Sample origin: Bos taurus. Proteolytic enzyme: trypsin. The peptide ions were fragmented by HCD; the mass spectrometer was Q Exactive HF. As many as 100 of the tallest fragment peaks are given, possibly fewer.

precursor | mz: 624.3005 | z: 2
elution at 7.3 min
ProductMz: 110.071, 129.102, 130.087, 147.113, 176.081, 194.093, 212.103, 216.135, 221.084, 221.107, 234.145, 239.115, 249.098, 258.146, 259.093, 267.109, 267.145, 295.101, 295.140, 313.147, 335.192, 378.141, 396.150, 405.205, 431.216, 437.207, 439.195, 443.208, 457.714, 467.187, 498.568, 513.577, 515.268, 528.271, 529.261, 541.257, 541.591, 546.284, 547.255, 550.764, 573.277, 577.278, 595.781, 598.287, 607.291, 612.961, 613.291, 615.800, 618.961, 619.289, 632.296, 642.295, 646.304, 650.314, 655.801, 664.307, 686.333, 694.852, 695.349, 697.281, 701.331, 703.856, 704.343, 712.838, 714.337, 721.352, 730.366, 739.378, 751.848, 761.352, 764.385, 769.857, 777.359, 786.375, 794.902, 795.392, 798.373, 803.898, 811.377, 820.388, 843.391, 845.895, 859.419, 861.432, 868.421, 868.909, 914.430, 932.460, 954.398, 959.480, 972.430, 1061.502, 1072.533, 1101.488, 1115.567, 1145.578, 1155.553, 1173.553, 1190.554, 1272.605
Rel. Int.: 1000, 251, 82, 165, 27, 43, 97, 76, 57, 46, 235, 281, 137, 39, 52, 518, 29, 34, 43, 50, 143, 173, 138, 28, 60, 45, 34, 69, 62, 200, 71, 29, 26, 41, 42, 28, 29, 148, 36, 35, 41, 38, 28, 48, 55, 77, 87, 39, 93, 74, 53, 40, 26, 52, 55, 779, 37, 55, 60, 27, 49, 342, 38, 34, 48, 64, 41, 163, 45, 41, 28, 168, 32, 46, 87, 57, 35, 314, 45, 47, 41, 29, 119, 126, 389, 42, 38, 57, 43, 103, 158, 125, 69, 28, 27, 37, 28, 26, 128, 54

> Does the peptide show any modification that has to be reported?
None to report.

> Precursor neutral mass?
M = (m/z − 1.00728) × 2 = 1246.586 Da.

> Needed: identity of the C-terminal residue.
K = lysine.

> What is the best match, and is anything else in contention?
- FKEEHTAEEK, 99%

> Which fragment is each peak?
y1 = 147.113, y3 = 405.205, y5 = 577.278, y6 = 714.337, y9^2 = 550.764, b7 = 843.391, b8 = 972.430, b9 = 1101.488, y1-18 = 129.102, y1-17 = 130.087, y2-18 = 258.146, y8-18 = 954.398, Imm-H = 110.071

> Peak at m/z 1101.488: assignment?
The peak at m/z 1101.488 is b9: the first 9 residues (FKEEHTAEE), charge 1+.